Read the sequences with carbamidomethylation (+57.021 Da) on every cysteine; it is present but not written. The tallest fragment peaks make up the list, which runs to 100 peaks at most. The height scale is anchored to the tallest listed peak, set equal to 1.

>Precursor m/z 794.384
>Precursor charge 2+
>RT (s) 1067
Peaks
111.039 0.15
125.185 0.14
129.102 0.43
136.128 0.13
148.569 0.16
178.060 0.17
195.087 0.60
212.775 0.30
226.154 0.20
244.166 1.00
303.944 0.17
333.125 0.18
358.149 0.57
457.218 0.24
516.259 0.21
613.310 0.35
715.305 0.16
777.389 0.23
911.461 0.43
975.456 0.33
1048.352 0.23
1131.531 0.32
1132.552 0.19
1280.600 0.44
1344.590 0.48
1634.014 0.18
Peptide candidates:
- GHYVGVPTM[Oxidation]RDDPK - 0.90
Elemental formula: C68H106N20O22S | Theoretical neutral mass: 1586.7511 Da | Protein match: Nebulin (Neb, A0A571BF58) | Species: Mus musculus | Neutral mass: 1586.753 Da
Fragment assignments:
- 129.102: y1-H2O
- 195.087: b2
- 226.154: y2-H2O
- 244.166: y2
- 358.149: b3
- 457.218: b4
- 613.310: b6
- 911.461: y8-CH4SO
- 975.456: y8
- 1131.531: y10
- 1280.600: b12-CH4SO
- 1344.590: b12

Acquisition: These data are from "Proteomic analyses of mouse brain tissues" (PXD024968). Origin (species): Mus musculus. Digested with trypsin. Which instrument and fragmentation? Q Exactive HF and HCD.